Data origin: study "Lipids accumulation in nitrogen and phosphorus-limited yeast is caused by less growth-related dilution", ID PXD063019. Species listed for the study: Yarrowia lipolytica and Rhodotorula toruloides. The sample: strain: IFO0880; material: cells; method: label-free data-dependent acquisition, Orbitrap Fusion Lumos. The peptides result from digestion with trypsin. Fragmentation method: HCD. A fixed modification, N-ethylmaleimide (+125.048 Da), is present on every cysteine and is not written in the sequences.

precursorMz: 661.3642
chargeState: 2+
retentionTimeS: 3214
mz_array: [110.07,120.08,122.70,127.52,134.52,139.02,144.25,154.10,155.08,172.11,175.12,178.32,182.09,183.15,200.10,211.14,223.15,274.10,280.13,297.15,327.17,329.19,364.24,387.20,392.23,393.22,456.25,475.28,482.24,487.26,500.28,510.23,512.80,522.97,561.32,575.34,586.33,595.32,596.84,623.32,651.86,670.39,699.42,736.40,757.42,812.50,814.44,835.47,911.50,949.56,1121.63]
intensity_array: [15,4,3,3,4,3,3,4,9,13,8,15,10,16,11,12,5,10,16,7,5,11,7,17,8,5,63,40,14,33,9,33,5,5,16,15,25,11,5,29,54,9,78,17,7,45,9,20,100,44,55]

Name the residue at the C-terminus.
Arginine (R).

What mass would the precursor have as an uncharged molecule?
1320.714 Da = 2 × (m/z − 1.00728).

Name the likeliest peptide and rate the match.
* GDTVHILVGTPGR 0.99

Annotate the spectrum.
ion	m/z
y7	699.42
y8	812.50
y9	949.56
y9²⁺	475.28
b5	510.23
y5	487.26
b6	623.32
y6	586.33
b8	835.47
b7	736.40
y11²⁺	575.34
imm H	110.07
a5	482.24
y3	329.19
a6	595.32
b3	274.10
int. PG	155.08
y1	175.12
int. HIL	364.24

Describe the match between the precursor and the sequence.
Taking 661.3648 as the calculated m/z, the error equals -0.9 ppm.

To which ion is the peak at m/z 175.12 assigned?
The peak at m/z 175.12 is assigned to y1, which represents the last residue (R), charge 1+.

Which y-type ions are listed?
y1, y3, y5, y6, y7, y8, y9 and y11.

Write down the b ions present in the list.
b3, b5, b6, b7 and b8.